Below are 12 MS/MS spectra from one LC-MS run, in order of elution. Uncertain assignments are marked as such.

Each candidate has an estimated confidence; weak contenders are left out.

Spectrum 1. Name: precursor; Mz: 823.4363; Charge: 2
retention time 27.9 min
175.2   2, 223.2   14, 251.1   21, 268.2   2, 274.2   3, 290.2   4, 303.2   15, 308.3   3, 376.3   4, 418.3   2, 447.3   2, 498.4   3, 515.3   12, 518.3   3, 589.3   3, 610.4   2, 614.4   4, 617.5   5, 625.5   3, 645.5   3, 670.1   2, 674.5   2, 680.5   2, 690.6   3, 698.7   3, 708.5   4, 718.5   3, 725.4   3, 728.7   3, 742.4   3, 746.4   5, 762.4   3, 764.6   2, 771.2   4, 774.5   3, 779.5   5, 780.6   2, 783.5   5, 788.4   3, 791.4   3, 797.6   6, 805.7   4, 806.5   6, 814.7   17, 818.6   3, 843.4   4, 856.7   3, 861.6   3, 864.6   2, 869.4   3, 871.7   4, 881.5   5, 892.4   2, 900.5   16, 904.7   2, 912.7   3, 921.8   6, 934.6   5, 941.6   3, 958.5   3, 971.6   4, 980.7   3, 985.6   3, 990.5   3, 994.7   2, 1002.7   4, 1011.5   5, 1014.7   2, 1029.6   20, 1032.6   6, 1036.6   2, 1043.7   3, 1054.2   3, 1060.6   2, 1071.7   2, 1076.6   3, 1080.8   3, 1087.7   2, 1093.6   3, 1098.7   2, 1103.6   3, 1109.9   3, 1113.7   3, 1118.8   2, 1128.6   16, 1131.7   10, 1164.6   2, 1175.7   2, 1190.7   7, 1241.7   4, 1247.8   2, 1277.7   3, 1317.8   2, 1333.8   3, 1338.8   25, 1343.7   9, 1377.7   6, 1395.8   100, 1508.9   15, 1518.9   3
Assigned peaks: y1 +R 175.2, y3 +GA 303.2, y4 +N[+0.9840] 418.3, y5 +P 515.3, y6 +V 614.4, y7 +Q 742.4, y8 +T 843.4, y9 +G 900.5, y10 +E 1029.6, y11 +V 1128.6, y12 +I 1241.7, y13 +P 1338.8, y14 +G 1395.8, y15 +L 1508.9, b2 +HL 251.1, b3 +G 308.3, b5 +PI 518.3, b6 +V 617.5, b10 1032.6, b11 +V 1131.7, b13 +PN[+0.9840] 1343.7, y7-NH3 725.4, y10-H2O 1011.5, y14-H2O 1377.7, b3-H2O 290.2, b11-H2O 1113.7, a2 223.2, a6 589.3, a7 718.5, a11 1103.6, prec-H2O²⁺ 814.7
Assignment: HLGPIVEGTQVPN[+0.9840]GAR
Estimated confidence: 99%
Not ruled out: none close
Modified residues: deamidation on N13 | Chemical formula: C71H116N22O23 | Monoisotopic mass: 1644.8584 Da | Precursor error: -0.2 ppm | Explained intensity: 62% | Bonds covered: 14 of 15

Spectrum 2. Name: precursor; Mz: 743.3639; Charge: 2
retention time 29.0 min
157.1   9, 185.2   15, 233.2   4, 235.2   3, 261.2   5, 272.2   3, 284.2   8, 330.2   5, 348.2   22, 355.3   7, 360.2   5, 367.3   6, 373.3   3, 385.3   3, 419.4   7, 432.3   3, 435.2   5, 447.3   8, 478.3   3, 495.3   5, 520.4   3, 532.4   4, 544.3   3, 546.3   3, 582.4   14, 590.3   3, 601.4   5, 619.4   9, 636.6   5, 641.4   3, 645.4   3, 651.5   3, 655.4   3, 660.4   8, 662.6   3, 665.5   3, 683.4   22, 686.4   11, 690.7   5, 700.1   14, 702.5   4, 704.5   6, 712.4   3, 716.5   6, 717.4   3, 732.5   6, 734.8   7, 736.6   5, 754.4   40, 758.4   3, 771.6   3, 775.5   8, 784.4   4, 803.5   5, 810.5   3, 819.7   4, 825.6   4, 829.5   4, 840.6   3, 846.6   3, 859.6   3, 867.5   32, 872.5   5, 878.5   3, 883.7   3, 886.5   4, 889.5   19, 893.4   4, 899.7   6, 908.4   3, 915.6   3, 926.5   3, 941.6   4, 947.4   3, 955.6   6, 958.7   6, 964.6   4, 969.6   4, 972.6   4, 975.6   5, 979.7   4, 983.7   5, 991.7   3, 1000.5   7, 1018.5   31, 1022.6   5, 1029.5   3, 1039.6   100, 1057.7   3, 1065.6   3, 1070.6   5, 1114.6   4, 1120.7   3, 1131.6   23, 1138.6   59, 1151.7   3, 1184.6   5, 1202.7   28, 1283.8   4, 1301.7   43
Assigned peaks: y3 +GYK 367.3, y4 +Q 495.3, y5 +S 582.4, y6 +T 683.4, y7 +A 754.4, y8 +L 867.5, y9 +D[+57.0215] 1039.6, y10 +V 1138.6, y11 +Y 1301.7, y12²⁺ +P 700.1, b2 +SP 185.2, b3 +Y 348.2, b4 +V 447.3, b5 +D[+57.0215] 619.4, b6 +L 732.5, b7 +A 803.5, b9 +TS 991.7, y4-NH3 478.3, y9-NH3 1022.6, y10-H2O 1120.7, y11-H2O 1283.8, b3-H2O 330.2, b5-H2O 601.4, b8-H2O 886.5, a2 157.1, a4 419.4, a6 704.5, a7 775.5
Assignment: SPYVD[+57.0215]LATSQGYK
Estimated confidence: 90%
Not ruled out: none close
Modified residues: carbamidomethylation on D5 | Chemical formula: C66H100N16O23 | Monoisotopic mass: 1484.7147 Da | Precursor error: -1.0 ppm | Explained intensity: 54% | Bonds covered: 10 of 12

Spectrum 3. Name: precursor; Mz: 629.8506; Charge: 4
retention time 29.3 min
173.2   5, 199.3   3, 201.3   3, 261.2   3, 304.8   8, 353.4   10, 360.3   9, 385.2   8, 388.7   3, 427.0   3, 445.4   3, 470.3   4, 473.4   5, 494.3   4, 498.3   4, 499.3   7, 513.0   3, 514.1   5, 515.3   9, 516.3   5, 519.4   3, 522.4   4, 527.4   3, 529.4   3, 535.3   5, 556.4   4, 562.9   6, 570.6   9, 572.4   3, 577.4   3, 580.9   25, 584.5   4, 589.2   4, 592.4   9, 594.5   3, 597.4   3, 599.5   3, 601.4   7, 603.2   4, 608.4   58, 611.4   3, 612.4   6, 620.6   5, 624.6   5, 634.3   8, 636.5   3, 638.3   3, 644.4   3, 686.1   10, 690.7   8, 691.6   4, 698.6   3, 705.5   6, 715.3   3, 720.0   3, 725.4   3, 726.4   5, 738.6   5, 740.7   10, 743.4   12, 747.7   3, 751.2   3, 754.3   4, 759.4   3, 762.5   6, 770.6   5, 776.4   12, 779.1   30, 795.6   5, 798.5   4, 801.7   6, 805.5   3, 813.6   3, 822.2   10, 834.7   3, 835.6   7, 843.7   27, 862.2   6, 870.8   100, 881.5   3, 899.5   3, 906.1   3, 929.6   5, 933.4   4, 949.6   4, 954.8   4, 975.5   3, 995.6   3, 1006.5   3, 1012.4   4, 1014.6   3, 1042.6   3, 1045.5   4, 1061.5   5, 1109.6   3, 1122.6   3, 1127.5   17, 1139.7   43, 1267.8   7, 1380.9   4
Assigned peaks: y5 644.4, y6 +V 743.4, y8 +GE 929.6, y9 +L 1042.6, y10 +P 1139.7, y10²⁺ 570.6, y11 +K 1267.8, y12 +I 1380.9, y13²⁺ +V 740.7, y14²⁺ +Y 822.2, y15²⁺ +P 870.8, y15³⁺ 580.9, y16²⁺ +A 906.1, y17²⁺ +P 954.8, b4 494.3, b5 +N 608.4, b5²⁺ 304.8, b6 +P 705.5, b6²⁺ 353.4, b7 +A 776.4, y10-NH3 1122.6, b7-NH3 759.4
Assignment: HVQENPAPYVIKPLGEVQNVKR isolated at M+1
Estimated confidence: 99%
Not ruled out: none close
Modified residues: none | Chemical formula: C113H183N33O32 | Monoisotopic mass: 2514.3707 Da | Explained intensity: 46% | Bonds covered: 13 of 21

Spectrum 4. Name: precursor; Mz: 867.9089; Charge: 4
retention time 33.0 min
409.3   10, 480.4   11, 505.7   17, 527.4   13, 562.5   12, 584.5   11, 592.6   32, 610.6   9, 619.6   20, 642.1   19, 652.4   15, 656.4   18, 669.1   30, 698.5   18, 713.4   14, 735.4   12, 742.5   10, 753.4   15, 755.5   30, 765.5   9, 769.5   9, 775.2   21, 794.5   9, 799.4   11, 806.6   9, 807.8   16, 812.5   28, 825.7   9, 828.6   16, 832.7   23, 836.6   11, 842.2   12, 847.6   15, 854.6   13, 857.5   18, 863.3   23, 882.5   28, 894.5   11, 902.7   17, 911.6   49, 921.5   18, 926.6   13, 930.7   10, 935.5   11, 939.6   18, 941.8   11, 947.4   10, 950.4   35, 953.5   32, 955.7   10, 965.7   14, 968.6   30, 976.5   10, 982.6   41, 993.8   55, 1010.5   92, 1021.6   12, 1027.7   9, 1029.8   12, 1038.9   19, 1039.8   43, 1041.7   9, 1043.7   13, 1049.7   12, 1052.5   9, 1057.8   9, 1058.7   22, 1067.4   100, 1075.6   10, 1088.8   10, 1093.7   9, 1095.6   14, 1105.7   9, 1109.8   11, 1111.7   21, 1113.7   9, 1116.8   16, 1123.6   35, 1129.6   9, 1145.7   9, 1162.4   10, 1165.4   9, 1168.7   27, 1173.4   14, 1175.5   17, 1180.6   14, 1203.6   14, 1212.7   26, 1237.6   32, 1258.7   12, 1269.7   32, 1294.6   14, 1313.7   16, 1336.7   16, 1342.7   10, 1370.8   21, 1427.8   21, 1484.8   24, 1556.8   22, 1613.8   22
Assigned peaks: y5 527.4, y6 +E 656.4, y7 +V 755.5, y8 +V 854.6, y9 +G 911.6, y10 +A 982.6, y11 +E 1111.7, y12 +T 1212.7, y13 +T 1313.7, y14 +N 1427.8, y15 +E 1556.8, y16²⁺ +V 828.6, y17²⁺ +E[+57.0215] 921.5, y18²⁺ +G 950.4, y19²⁺ +S 993.8, y20²⁺ +F 1067.4, y21²⁺ +V 1116.8, y24²⁺ +GLN 1258.7, b5 480.4, b7 +GD 652.4, b8 +T 753.4, b9 +E 882.5, b10 +A 953.5, b11 +G 1010.5, b11²⁺ 505.7, b12 +L 1123.6, b12²⁺ 562.5, b13 +N 1237.6, b13²⁺ 619.6, b14 +V 1336.7, b14²⁺ 669.1, b15²⁺ +F 742.5, b20²⁺ 1021.6, y8-H2O 836.6, y9-NH3 894.5, y11-H2O 1093.7, b8-H2O 735.4, b10-H2O 935.5, b4 or y4-NH3 409.3
Assignment: AAHEAGDTEAGLNVFSGE[+57.0215]VENTTEAGVVETAHAK
Estimated confidence: 35%
Not ruled out: AAHEAGDTEAGLNVFSGEVE[+57.0215]NTTEAGVVETAHAK (confidence 25%); AAHEAGDTEAGLNVFSGEVENTTE[+57.0215]AGVVETAHAK (confidence 5%)
Too few site-determining ions to place the modification firmly.

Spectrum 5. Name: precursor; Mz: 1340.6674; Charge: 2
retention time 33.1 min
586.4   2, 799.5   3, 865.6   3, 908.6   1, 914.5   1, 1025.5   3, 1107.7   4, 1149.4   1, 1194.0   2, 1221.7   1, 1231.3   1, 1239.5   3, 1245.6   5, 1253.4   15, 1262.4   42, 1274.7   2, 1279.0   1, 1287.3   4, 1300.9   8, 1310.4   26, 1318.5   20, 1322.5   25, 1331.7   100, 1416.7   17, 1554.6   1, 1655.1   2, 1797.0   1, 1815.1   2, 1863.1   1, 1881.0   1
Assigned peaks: y9 865.6, y11 +LE 1107.7, y15 1655.1, b4 586.4, b6 +VN 799.5, b8 +PE 1025.5, b11 +YID 1416.7, b14 +RLE 1815.1, b22²⁺ 1253.4, y12-H2O 1245.6, b14-H2O 1797.0
Assignment: HRYEVNPEYIDRLEAGGLTFSGR isolated at M+1
Estimated confidence: 90%
Not ruled out: none close
Modified residues: none | Chemical formula: C118H179N35O37 | Monoisotopic mass: 2678.3201 Da | Explained intensity: 19% | Bonds covered: 7 of 22

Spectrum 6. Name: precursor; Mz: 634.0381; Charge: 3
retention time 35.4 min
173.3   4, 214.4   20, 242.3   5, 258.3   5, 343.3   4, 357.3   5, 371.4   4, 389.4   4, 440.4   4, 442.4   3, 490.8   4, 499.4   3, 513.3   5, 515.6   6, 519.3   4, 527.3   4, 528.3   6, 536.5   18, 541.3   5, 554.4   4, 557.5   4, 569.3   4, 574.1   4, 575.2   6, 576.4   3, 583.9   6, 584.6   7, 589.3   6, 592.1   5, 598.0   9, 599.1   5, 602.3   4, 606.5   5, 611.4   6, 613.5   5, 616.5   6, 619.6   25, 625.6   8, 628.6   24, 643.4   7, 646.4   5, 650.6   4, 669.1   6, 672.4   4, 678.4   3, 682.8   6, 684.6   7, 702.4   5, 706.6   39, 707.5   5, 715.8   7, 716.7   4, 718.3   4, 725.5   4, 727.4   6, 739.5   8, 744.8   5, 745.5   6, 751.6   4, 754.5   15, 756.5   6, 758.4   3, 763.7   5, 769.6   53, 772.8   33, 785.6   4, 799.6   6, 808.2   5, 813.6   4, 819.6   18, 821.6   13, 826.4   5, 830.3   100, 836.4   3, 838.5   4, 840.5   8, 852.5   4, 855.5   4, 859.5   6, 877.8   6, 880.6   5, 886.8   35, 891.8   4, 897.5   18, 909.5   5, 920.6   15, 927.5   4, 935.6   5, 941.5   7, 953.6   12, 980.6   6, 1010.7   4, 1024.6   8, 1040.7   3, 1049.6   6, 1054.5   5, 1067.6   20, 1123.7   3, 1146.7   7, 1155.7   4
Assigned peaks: y3 +TLR 389.4, y4 +F 536.5, y6 +AV 706.6, y7 +L 819.6, y8 +T 920.6, y9 +E 1049.6, y10 +P 1146.7, y13²⁺ +LRK 772.8, y14²⁺ +D 830.3, y15²⁺ +L 886.8, b3 +[+57.0215]-ALD 357.3, b6 +LRK 754.5, b8 +PE 980.6, b8²⁺ 490.8, b9²⁺ +T 541.3, b10²⁺ +L 598.0, b13²⁺ +AVF 756.5, a2 214.4, y6 13C 707.5
Assignment: [+57.0215]-ALDLRKPETLAVFTLR
Estimated confidence: 80%
Not ruled out: none close

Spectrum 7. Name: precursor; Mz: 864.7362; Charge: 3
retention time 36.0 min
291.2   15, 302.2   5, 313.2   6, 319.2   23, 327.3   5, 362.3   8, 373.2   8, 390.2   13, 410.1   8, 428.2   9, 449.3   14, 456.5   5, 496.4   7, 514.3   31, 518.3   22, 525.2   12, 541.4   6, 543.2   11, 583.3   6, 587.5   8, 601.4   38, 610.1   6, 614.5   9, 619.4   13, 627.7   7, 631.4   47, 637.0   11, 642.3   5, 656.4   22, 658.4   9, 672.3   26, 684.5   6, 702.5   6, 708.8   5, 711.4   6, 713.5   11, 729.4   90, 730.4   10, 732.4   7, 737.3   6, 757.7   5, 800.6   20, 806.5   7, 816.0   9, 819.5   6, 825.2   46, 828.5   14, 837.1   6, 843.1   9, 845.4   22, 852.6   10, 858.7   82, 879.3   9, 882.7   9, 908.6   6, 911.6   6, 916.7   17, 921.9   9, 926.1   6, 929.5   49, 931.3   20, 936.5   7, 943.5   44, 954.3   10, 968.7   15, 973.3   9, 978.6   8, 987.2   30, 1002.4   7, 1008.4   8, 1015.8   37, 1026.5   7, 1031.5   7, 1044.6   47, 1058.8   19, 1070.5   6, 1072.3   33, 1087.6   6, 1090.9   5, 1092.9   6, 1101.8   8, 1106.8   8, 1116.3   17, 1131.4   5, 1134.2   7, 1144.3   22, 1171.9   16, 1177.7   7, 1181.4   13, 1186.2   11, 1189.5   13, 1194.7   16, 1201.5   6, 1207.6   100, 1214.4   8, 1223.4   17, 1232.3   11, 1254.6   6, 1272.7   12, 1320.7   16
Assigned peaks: y5 514.3, y6 +S 601.4, y7 +A 672.3, y8 +G 729.4, y10 +AE 929.5, y11 +D 1044.6, y12 +Y 1207.6, y13 +I 1320.7, b2 +[+57.0215]-NF 319.2, b3 +A 390.2, b4 +Q 518.3, b5 +L 631.4, b7 +VD 845.4, b11 1272.7, y5-H2O 496.4, y6-H2O 583.3, y11-H2O 1026.5, y12-H2O 1189.5, b2-NH3 302.2, b3-NH3 373.2, b7-NH3 828.5, b11-H2O 1254.6, a2 291.2, a3 362.3
Assignment: [+57.0215]-NFAQLVDPDNTIYDAEGASPNGAR
Estimated confidence: 70%
Not ruled out: none close

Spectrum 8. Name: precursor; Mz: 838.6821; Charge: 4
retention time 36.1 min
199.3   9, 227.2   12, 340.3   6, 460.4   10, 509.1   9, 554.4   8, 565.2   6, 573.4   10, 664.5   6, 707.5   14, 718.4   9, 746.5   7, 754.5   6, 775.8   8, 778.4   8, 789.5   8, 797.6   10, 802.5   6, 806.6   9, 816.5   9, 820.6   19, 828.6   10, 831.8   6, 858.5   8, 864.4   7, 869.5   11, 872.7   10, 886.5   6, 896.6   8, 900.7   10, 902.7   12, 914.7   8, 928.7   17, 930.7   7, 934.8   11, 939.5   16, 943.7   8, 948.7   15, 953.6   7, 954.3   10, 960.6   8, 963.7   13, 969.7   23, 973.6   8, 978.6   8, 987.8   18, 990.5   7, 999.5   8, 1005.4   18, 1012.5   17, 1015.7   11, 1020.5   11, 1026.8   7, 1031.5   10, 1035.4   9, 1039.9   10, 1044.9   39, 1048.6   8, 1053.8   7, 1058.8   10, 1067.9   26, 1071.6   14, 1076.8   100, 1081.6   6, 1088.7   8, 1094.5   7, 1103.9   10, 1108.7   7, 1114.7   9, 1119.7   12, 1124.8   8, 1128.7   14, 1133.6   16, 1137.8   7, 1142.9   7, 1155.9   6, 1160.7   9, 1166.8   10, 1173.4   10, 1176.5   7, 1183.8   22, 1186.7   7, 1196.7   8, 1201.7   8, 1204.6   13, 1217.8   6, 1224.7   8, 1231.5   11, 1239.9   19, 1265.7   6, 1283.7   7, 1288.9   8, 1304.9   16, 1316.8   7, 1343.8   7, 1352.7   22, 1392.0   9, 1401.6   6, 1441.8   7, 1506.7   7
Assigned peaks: y5 707.5, y6 +L 820.6, y7 +Q 948.7, y10 +YGD 1283.7, y12 +SA 1441.8, y14²⁺ +DV 828.6, y16²⁺ +NR 963.7, y18²⁺ +PE 1076.8, y18³⁺ 718.4, y20²⁺ +VD 1183.8, y22²⁺ +EI 1304.9, y23³⁺ +P 902.7, b8 872.7, y7-H2O 930.7, y10-H2O 1265.7
Assignment: LGLSFQPEIVDPENRDVSAYGDQLYQLRK isolated at M+1
Estimated confidence: 90%
Not ruled out: none close
Modified residues: none | Chemical formula: C149H232N40O48 | Monoisotopic mass: 3349.6943 Da | Explained intensity: 24% | Bonds covered: 12 of 28

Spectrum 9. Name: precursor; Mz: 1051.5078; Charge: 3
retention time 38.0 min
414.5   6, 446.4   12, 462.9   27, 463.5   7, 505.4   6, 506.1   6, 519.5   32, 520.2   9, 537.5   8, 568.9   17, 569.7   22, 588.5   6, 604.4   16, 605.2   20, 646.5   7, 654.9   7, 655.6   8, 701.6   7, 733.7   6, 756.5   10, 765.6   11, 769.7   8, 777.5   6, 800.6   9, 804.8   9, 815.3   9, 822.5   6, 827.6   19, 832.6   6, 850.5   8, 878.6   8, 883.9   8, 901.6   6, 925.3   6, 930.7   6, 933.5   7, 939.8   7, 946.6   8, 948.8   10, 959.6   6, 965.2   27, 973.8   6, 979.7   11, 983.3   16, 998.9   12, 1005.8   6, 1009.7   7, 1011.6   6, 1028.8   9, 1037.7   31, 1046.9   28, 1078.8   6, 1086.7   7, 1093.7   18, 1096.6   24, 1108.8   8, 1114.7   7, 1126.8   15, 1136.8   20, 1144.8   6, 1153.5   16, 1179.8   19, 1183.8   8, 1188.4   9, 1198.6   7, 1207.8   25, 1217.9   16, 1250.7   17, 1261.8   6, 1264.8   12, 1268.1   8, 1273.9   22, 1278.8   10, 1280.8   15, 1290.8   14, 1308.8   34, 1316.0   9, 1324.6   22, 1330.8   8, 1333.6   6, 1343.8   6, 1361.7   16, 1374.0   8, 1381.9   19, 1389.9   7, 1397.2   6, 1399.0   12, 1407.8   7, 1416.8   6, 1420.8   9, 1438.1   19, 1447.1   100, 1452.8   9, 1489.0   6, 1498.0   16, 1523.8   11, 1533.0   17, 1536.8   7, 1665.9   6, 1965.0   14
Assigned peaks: y4 446.4, y7 +FLA 777.5, y11 1179.8, y12 +A 1250.7, y13 +M 1381.9, y14 +A 1452.8, y15 +A 1523.8, y21²⁺ 1028.8, y25³⁺ 827.6, b10 1096.6, b12 +PP 1290.8, b13 +A 1361.7, b16²⁺ +PVA 815.3, b17²⁺ +A 850.5, b24²⁺ 1188.4, b25²⁺ +F 1261.8, y9-NH3 946.6, b13-H2O 1343.8
Assignment: YPPADQHGTEPPAPVAAAMAESDAFLAPTTK isolated at M+1
Estimated confidence: 90%
Not ruled out: none close
Modified residues: none | Chemical formula: C140H211N35O46S | Monoisotopic mass: 3150.4968 Da | Explained intensity: 18% | Bonds covered: 12 of 30

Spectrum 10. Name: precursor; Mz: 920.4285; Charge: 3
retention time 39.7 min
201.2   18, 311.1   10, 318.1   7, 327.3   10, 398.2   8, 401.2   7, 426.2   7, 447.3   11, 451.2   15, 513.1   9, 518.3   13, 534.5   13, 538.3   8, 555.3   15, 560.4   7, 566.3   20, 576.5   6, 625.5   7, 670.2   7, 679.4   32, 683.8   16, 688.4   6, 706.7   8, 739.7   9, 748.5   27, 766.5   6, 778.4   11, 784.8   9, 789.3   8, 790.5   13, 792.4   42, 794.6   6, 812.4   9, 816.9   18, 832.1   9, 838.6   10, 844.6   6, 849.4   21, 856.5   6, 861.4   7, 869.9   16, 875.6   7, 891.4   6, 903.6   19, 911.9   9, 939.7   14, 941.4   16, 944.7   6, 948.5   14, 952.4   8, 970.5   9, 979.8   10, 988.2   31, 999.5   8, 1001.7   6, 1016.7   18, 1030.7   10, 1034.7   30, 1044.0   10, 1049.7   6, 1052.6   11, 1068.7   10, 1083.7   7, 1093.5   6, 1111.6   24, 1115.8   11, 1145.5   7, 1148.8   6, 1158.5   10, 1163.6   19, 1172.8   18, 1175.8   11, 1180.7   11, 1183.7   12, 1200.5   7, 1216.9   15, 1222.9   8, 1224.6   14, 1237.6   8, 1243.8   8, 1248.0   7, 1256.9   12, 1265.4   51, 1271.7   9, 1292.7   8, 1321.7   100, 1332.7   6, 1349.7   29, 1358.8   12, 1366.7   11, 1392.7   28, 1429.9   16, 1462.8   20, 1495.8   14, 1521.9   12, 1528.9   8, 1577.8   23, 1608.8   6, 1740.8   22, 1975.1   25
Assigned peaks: y3 +FER 451.2, y4 +D 566.3, y5 +L 679.4, y6 +I 792.4, y8 +LE 1034.7, y9 +E 1163.6, y10 +E 1292.7, y11 +G 1349.7, y12 +L 1462.8, y13 +D 1577.8, y14 +Y 1740.8, y15²⁺ +H 939.7, y16 +P 1975.1, y16²⁺ 988.2, y17²⁺ +E 1052.6, y20²⁺ +DN[+0.9840]V 1216.9, y21²⁺ +P 1265.4, y7-H2O 903.6, y11-NH3 1332.7, b5-H2O 538.3, a2 201.2, y13²⁺ or b14-H2O²⁺ 789.3
Assignment: EVPDN[+0.9840]VEPHYDLGEELEILDFER isolated at M+1
Estimated confidence: 80%
Not ruled out: EVPDNVEPHYDLGEELEILDFER isolated at M+2 (confidence 10%)
A deamidated peptide is hard to tell from a heavier isotope of the unmodified one.

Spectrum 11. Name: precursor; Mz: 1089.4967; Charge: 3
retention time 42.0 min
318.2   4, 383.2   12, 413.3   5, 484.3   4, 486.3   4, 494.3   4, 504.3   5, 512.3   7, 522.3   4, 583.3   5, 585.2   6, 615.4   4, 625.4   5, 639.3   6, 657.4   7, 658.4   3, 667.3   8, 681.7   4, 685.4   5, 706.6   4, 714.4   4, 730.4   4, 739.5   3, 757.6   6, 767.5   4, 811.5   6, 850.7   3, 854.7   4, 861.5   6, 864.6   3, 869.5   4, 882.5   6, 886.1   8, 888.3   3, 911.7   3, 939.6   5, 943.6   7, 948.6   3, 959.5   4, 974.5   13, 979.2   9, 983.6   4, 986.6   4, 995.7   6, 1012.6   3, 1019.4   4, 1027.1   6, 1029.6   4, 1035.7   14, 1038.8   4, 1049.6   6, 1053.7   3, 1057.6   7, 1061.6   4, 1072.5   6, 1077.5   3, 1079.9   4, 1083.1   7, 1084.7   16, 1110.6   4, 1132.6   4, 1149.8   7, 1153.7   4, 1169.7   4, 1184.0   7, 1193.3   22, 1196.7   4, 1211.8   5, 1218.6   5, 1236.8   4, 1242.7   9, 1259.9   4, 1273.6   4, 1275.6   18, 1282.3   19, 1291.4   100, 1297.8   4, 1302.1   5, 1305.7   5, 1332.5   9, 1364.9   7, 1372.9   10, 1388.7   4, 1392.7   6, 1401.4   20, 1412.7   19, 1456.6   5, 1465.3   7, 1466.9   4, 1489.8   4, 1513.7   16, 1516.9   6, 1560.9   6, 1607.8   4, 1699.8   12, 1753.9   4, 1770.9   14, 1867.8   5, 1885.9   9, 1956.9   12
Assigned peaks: y3 +HAR 383.2, y5 +SD 585.2, y6 +E 714.4, y7 +F 861.5, y8 +L 974.5, y10 +ED 1218.6, y11 +G 1275.6, y12 +H 1412.7, y13 +T 1513.7, y14 +W 1699.8, y15 +A 1770.9, y15²⁺ 886.1, y16 +D 1885.9, y16²⁺ 943.6, y17 +A 1956.9, y17²⁺ 979.2, y18²⁺ +I 1035.7, y20²⁺ +EV 1149.8, y21²⁺ +S 1193.3, y22²⁺ +V 1242.7, y23²⁺ +P 1291.4, y24²⁺ +Y 1372.9, y25²⁺ +G 1401.4, b5 522.3, b6 +Y 685.4, b11 1196.7, y9-NH3 1072.5, y16-H2O 1867.8, y23-H2O²⁺ 1282.3, b3-H2O 318.2, b5-H2O 504.3, b6-H2O 667.3, b14-H2O²⁺ 739.5, b24-H2O²⁺ 1332.5, a5 494.3, a6 657.4
Assignment: YATEGYPVSEVIADAWTHGEDLFESDHAR isolated at M+1
Estimated confidence: 99%
Not ruled out: none close
Modified residues: none | Chemical formula: C145H205N37O50 | Monoisotopic mass: 3264.4636 Da | Explained intensity: 59% | Bonds covered: 20 of 28

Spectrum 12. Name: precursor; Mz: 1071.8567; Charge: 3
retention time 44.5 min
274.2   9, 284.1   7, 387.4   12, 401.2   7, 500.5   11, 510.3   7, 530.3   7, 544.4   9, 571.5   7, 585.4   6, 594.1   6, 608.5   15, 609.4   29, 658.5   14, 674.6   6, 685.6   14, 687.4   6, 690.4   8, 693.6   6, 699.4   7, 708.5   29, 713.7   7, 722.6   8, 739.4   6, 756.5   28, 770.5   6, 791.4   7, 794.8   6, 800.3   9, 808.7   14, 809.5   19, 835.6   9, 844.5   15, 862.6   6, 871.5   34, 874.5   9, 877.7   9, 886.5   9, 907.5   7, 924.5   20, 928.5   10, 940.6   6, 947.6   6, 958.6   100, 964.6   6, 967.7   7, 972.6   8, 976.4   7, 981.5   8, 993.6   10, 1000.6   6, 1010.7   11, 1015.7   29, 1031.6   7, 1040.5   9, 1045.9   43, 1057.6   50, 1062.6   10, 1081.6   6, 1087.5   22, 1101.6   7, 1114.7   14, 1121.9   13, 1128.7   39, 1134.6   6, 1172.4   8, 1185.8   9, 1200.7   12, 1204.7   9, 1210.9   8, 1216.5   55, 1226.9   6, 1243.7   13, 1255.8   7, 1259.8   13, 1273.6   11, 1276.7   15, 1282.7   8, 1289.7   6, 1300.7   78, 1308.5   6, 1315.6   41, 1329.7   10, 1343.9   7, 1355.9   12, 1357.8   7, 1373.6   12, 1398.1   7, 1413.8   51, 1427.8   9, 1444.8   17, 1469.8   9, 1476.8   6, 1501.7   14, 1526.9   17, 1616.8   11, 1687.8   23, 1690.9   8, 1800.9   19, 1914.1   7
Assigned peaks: y2 +VR 274.2, y3 +I 387.4, y4 +L 500.5, y5 +A 571.5, y6 +N 685.6, y7 +A 756.5, y8 +D 871.5, y9 +S 958.6, y10 +V 1057.6, y11 +A 1128.7, y12 +D[+57.0215] 1300.7, y13 +L 1413.8, y14 +L 1526.9, b5 510.3, b6 +V 609.4, b7 +V 708.5, b8 +T 809.5, b9 +D 924.5, b10 +Y 1087.5, b10²⁺ 544.4, b11 +E 1216.5, b12 +V 1315.6, b12²⁺ 658.5, b13 +E 1444.8, b14 +G 1501.7, b15 +D 1616.8, b16 +A 1687.8, b16²⁺ 844.5, b17 +L 1800.9, b18 +L 1914.1, b26²⁺ 1357.8, y7-NH3 739.4, y9-H2O 940.6, y12-H2O 1282.7, y27-H2O²⁺ 1476.8, b7-H2O 690.4, b8-H2O 791.4, b16-H2O²⁺ 835.6
Assignment: DAGHEVVTDYEVEGDALLD[+57.0215]AVSDANALIVR
Estimated confidence: 75%
Not ruled out: none close

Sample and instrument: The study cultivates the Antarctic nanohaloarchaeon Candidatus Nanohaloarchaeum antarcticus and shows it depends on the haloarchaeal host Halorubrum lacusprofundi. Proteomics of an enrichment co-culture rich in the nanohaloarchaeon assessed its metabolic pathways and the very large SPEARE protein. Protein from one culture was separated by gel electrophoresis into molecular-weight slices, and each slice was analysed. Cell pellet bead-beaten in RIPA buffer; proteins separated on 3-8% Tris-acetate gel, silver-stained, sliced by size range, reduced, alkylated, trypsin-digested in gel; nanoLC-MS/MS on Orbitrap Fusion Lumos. Sample conditions: run type: fraction series; organism: Candidatus Nanohaloarchaeum antarcticus with Halorubrum lacusprofundi (enrichment co-culture); material: cells (whole cell protein extract); extract: SDS-PAGE gel slice, in-gel trypsin digest; fraction: gel slice 52-95 kDa. Proteins were proteolysed with trypsin. Measured on Orbitrap Fusion Lumos. Fragment masses are of low resolution, good to about 0.5 m/z.